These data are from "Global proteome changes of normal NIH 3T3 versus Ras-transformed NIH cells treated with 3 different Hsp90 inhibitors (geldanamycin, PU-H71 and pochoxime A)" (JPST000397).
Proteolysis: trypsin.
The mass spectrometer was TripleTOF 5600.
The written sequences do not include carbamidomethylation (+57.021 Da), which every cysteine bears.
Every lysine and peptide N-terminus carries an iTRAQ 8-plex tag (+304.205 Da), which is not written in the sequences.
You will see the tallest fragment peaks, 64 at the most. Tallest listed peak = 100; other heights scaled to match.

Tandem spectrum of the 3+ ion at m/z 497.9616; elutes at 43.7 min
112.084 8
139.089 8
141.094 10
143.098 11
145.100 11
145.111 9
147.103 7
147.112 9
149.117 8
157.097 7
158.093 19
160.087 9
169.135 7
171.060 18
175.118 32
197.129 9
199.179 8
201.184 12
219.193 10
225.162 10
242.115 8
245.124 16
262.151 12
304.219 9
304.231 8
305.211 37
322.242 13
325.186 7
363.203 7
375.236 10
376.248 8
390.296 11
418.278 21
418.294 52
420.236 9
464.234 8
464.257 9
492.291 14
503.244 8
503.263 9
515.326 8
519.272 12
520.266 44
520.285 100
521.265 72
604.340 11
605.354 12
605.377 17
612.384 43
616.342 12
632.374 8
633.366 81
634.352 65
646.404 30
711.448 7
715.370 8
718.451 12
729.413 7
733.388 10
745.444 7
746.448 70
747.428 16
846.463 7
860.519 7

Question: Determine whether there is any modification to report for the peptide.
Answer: Nope.

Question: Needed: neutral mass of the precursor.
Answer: Taking the proton mass 1.00728 off the m/z and then multiplying by 3 gives 1490.863 Da.

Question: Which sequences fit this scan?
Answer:
1) ILDLETQLSR | strong, 85%
2) IFSEVPVQLR | very weak, 10%
More than one peptide fits the precursor and some of the fragments.

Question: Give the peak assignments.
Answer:
ion	m/z
y1+ +R	175.118
y2+ +S	262.151
y3+ +L	375.236
y5+ +TQ	604.340
y6+ +E	733.388
y7+ +L	846.463
b1+ +I	418.294
b3+ +LD	646.404
y1-NH3+	158.093
y2-NH3+	245.124
y6-H2O+	715.370
a1+	390.296
p-NH3+++	492.291
whole tag	305.211